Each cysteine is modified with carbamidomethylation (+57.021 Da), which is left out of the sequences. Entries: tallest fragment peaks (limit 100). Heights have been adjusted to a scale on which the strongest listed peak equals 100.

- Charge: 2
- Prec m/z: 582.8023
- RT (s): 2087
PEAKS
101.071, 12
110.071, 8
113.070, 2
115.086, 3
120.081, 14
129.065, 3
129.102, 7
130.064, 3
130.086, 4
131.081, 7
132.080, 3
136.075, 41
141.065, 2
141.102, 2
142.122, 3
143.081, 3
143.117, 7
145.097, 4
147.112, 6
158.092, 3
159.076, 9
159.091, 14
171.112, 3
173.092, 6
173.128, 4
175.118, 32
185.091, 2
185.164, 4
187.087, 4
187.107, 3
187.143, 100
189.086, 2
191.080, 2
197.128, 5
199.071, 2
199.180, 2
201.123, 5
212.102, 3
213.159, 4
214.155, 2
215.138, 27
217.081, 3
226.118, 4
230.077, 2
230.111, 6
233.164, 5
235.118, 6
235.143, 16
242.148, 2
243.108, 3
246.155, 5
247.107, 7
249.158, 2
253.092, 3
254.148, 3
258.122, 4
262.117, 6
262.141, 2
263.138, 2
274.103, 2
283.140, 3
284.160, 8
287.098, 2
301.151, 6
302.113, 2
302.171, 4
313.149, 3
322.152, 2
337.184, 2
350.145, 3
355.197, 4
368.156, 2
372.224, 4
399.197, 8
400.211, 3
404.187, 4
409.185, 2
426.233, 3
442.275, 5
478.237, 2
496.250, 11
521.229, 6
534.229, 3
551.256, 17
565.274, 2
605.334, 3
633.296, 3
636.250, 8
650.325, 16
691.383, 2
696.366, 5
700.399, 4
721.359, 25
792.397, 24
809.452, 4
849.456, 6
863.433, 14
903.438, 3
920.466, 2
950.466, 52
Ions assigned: 175.12 is y1 +R | 404.19 is y3 +ND | 551.26 is y4 +F | 650.33 is y5 +V | 721.36 is y6 +A | 792.40 is y7 +A | 863.43 is y8 +A | 950.47 is y9 +S | 215.14 is b2 +TL | 302.17 is b3 +S | 158.09 is y1-NH3 | 534.23 is y4-NH3 | 633.30 is y5-NH3 | 197.13 is b2-H2O | 284.16 is b3-H2O | 355.20 is b4-H2O | 426.23 is b5-H2O | 187.14 is a2 | 115.09 is int AA-CO | 131.08 is int SA-CO | 141.07 is int SA-H2O | 143.08 is int AA | 143.12 is int AV-CO | 159.08 is int SA | 171.11 is int AV | 173.13 is int LS-CO | 201.12 is int LS | 212.10 is int SAA-H2O | 230.08 is int ND | 230.11 is int SAA | 242.15 is int AAV | 262.12 is int FN | 301.15 is int SAAA | 120.08 is immonium F
Suggested sequence: TLSAAAVFNDR
Confidence: 99%
Mods: none
Mass error: -3.0 ppm
Backbone bonds with an ion: 8 of 10
Protein match: E3 ubiquitin-protein ligase RNF213 (RNF213, Q63HN8)
Location: 1973-1983
Residues whose order the peaks leave open: T1-L2, N9-D10

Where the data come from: The sample under study is from Homo sapiens. Note that fragmentation was by HCD.